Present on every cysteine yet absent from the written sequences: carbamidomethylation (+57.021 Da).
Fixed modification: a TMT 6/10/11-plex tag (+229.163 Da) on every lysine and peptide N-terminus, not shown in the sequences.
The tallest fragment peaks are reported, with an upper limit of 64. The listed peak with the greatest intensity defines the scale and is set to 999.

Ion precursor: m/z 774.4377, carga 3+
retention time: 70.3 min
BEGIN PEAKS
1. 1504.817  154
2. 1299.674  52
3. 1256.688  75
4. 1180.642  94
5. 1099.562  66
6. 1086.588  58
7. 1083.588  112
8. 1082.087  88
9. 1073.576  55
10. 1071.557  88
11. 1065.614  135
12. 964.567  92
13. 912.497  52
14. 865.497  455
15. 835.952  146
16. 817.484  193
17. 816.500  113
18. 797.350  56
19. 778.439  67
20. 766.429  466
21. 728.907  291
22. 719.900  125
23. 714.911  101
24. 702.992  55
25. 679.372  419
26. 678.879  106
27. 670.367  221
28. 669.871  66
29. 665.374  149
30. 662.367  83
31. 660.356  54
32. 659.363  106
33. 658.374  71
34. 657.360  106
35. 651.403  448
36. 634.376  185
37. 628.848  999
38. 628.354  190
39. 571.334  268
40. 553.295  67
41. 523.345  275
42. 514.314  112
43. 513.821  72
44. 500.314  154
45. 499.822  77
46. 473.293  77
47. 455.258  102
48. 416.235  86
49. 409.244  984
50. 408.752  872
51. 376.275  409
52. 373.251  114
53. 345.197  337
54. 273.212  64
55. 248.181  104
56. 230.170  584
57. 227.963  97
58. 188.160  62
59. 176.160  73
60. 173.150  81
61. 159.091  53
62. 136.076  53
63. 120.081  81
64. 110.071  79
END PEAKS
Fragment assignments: 120.081 imm F, 230.170 whole tag, 345.197 b1+, 376.275 y1+, 409.244 b3++, 473.293 KD internal, 514.314 b5++, 523.345 y2+, 571.334 b6++, 628.848 b7++, 634.376 y3-NH3+, 651.403 y3+, 670.367 b8-H2O++, 679.372 b8++, 719.900 b9-H2O++, 728.907 b9++, 766.429 y4+, 778.439 b10++, 817.484 b3+, 835.952 b11++, 865.497 y5+, 964.567 y6+, 1065.614 y7+, 1180.642 y8+, 1256.688 b7+, 1504.817 y11+
Best hit: N[+0.9840]KDPLNDTVVDQFK - 99%
Mods: deamidation on N1 | Calculated mass: 2320.2883 Da | Precursor mass error: +1.3 ppm | Explained intensity: 66% | Backbone bonds with an ion: 11 of 13 | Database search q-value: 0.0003 | Order not shown by the fragments: K2-D3, P4-L5

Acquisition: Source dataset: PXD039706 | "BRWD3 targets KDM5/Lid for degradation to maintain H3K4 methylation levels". Organism of origin: Drosophila melanogaster. Experimental condition: material: embryos; time: 18-24 h after egg laying; extract: anti-HA immunoprecipitation; mixed conditions: BRWD3-HA IP and Oregon-R control IP, 3 replicates each. The peptides result from digestion with trypsin. Measured on Orbitrap Fusion (HCD).